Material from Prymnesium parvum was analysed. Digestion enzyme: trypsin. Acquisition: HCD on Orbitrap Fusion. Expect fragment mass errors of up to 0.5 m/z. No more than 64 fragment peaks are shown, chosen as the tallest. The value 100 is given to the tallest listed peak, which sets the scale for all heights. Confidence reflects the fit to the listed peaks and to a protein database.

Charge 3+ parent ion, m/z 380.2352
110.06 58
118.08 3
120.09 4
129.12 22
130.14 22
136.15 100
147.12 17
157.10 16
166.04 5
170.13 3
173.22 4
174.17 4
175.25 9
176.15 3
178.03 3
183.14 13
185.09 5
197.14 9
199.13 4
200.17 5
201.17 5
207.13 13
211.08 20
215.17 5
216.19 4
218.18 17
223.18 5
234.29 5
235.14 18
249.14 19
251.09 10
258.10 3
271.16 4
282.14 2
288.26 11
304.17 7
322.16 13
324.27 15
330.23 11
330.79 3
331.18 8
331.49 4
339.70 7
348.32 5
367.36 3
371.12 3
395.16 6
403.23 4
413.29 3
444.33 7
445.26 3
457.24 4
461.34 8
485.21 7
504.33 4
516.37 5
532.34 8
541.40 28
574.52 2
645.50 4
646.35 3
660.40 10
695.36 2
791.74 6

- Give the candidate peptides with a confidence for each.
  LYAIHPLLAK
How sure: very high

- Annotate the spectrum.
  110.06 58 imm H
118.08 3 ?
120.09 4 ?
129.12 22 y1-H2O
130.14 22 y1-NH3
136.15 100 imm Y
147.12 17 y1
157.10 16 ?
166.04 5 ?
170.13 3 ?
173.22 4 ?
174.17 4 ?
175.25 9 ?
176.15 3 ?
178.03 3 ?
183.14 13 ?
185.09 5 ?
197.14 9 ?
199.13 4 ?
200.17 5 y2-H2O
201.17 5 y2-NH3
207.13 13 ?
211.08 20 ?
215.17 5 ?
216.19 4 ?
218.18 17 y2
223.18 5 ?
234.29 5 ?
235.14 18 ?
249.14 19 a2
251.09 10 ?
258.10 3 ?
271.16 4 y5++
282.14 2 ?
288.26 11 y8+++
304.17 7 ?
322.16 13 ?
324.27 15 ?
330.23 11 b3-H2O
330.79 3 ?
331.18 8 ?
331.49 4 ?
339.70 7 ?
348.32 5 ?
367.36 3 ?
371.12 3 ?
395.16 6 ?
403.23 4 ?
413.29 3 ?
444.33 7 y4
445.26 3 y4 M+1
457.24 4 ?
461.34 8 ?
485.21 7 ?
504.33 4 ?
516.37 5 ?
532.34 8 ?
541.40 28 y5
574.52 2 ?
645.50 4 ?
646.35 3 ?
660.40 10 ?
695.36 2 b6
791.74 6 ?

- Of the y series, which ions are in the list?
  y1, y2, y4, y5 and y8.

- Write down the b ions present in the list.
  b6.

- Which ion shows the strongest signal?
  m/z 136.15, ion imm Y, the immonium ion of tyrosine.